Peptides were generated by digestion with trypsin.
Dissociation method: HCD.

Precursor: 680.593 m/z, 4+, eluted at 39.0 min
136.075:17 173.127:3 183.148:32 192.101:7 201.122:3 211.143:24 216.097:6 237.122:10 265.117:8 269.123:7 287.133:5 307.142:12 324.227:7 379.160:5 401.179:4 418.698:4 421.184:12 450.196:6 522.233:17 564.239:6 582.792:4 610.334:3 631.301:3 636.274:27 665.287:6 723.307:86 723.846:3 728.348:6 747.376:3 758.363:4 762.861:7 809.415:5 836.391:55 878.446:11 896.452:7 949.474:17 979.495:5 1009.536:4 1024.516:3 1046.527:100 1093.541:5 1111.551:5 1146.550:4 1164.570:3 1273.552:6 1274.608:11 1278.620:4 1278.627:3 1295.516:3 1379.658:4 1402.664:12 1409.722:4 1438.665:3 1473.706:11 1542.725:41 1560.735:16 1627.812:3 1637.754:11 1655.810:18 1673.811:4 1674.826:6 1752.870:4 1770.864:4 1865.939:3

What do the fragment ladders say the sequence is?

The precursor ion at m/z 680.593 carries charge 4+, so its neutral mass is 2718.343 Da.

Start at 19.018 (water plus a proton) and follow the y series from the C-terminus:
y2 307.142: +288.124 = a gap that fits C(+57.02) + K (order open)
y3 421.184: +114.042 = N
y4 522.233: +101.049 = T
y5 636.274: +114.041 = N
y6 723.307: +87.033 = S
y7 836.391: +113.084 = L/I
y8 949.474: +113.083 = L/I
y9 1046.527: +97.053 = P
Delta mass, final y ion to intact peptide (MH+): 1672.82 = a gap, left open

b ions: N-terminus first, starting mass one proton (1.007):
b2 265.117: +264.110 = a gap that fits T + Y (order open)
b3 379.160: +114.043 = N
b4 450.196: +71.036 = A
b5 564.239: +114.043 = N
b6 665.287: +101.048 = T
b ion 1146.550: +481.263 = a gap, left open
b ion 1274.608: +128.058 = Q
b ion 1402.664: +128.056 = Q
b ion 1473.706: +71.042 = A
b ion 1560.735: +87.029 = S
b ion 1673.811: +113.076 = L/I
b ion 1770.864: +97.053 = P

What the steps support is {264.110}NANT{481.263}QQASLPLLSNTN{288.124}; they leave the rest open. Read L as L or I.

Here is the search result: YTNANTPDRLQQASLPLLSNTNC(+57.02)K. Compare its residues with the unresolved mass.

YT weighs 264.111, for the gap of 264.110.
PDRL weighs 481.265, for the gap of 481.263.
C(+57.02)K weighs 288.126, for the gap of 288.124.
The peptide's calculated mass is 2718.340 Da.

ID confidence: 0.99
Peak identities: 1046.527 y9; 723.307 y6; 836.391 y7; 1542.725 b14-H2O; 183.148 int. LP-CO; 636.274 y5; 211.143 int. LP; 1655.810 b15-H2O; 949.474 y8; 136.075 imm Y; 522.233 y4; 1560.735 b14; 1402.664 b12; 421.184 y3; 307.142 y2; 1473.706 b13; 1274.608 b11; 237.122 a2; 265.117 b2; 324.227 int. LPL; 269.123 int. TNA-H2O; 450.196 b4; 728.348 b13-H2O++; 1674.826 b15 iso1; 564.239 b5; 665.287 b6; 216.097 int. TN; 379.160 b3; 287.133 int. TNA; 1673.811 b15; 1752.870 b16-H2O; 1770.864 b16; 401.179 int. TNAN; 418.698 y7++; 1146.550 b10; 201.122 int. SL; 1865.939 b17-H2O; 173.127 int. SL-CO